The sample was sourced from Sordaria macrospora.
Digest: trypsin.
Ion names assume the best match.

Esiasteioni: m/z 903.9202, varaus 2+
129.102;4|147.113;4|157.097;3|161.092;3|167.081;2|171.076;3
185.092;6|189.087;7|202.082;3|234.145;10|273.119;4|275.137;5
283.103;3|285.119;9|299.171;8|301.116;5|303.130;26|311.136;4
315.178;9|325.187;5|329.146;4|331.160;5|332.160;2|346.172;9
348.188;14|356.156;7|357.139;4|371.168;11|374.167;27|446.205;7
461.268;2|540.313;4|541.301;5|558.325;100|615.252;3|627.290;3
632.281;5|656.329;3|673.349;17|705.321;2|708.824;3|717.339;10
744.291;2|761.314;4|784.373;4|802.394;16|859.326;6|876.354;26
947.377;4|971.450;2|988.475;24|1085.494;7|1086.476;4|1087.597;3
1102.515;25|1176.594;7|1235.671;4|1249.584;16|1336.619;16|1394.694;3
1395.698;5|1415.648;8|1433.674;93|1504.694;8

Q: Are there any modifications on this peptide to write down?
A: No modifications to list.

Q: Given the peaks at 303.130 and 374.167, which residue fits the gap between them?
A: The residue mass of alanine (A) is 71.037, which matches the gap of 71.037.

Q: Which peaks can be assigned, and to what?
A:
129.102: y1-H2O
147.113: y1
157.097: int(PS-CO)
161.092: a2
167.081: int(PS-H2O)
171.076: b2-H2O
185.092: int(PS)
189.087: b2
202.082: int(SN)
234.145: y2
273.119: int(SNA)
275.137: a3
285.119: b3-H2O
303.130: b3
325.187: int(PLN)
331.160: y3-NH3
332.160: int(PSF)
346.172: a4
348.188: y3
356.156: b4-H2O
357.139: b4-NH3
374.167: b4
446.205: int(PSFN)
461.268: y4
540.313: y5-H2O
541.301: y5-NH3
558.325: y5
632.281: int(PSFNW)
656.329: y6-NH3
673.349: y6
705.321: b7
708.824: y12-NH3(2+)
717.339: y12(2+)
802.394: y7
971.450: y8-NH3
988.475: y8
1085.494: y9-NH3
1102.515: y9
1249.584: y10
1336.619: y11
1415.648: y12-H2O
1433.674: y12
1504.694: y13

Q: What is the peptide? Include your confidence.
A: TSNAPSFNWEDPLNSK
Conf.: firm

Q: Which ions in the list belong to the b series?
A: b2, b3, b4 and b7.

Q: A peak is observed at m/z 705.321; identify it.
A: m/z 705.321, ion b7, the first 7 residues (TSNAPSF), charge 1+.

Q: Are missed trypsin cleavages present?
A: Missed cleavages: none.